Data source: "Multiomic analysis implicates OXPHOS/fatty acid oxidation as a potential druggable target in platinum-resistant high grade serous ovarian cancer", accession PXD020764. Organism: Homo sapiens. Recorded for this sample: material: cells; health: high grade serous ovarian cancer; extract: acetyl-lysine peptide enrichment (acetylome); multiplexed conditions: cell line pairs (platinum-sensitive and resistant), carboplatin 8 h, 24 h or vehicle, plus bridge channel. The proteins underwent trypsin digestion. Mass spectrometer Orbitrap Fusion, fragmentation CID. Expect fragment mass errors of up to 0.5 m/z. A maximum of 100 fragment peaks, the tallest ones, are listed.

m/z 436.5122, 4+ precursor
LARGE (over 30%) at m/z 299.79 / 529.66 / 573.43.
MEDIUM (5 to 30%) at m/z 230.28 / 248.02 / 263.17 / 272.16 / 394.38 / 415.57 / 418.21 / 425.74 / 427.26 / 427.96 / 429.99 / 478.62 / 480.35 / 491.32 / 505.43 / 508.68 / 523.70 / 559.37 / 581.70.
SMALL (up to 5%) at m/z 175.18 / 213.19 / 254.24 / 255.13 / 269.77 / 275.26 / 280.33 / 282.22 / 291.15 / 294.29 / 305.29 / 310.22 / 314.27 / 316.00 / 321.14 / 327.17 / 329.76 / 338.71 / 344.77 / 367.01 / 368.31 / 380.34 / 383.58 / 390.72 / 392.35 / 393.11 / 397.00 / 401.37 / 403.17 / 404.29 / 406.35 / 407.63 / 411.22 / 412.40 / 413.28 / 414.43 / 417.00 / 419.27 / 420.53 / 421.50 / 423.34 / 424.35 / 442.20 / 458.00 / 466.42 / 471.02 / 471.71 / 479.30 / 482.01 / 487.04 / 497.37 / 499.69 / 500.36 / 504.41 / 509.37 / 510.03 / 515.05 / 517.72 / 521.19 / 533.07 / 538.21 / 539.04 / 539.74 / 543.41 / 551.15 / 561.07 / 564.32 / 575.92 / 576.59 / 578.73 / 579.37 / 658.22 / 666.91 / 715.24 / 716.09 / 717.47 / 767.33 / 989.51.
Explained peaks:
- 175.18: y1
- 272.16: y2
- 299.79: y4^2
- 578.73: y10^2
- 294.29: b1^2
- 329.76: b2^2
- 394.38: b3^2
- 429.99: b4^2
- 480.35: b5^2
- 508.68: b6^2
- 573.43: b7^2
- 491.32: b9^3
- 523.70: b10^3
- 411.22: y3-NH3
- 559.37: a1
- 412.40: y3-NH3 isotope
Top hit: (tmt)-K(tmt)AEATGEK(ac)RPR
Confidence: 0.99
PTMs: a TMT 6/10/11-plex tag on the N-terminus, a TMT 6/10/11-plex tag on K1 and acetylation on K8
Calculated monoisotopic mass: 1742.0205 Da
Precursor mass error: -0.4 ppm
Bonds covered: 9 of 10
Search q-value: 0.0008
From protein: High mobility group protein HMGI-C (HMGA2, P52926)
Residues: 67-77
Residues the ladder does not order: K8-R9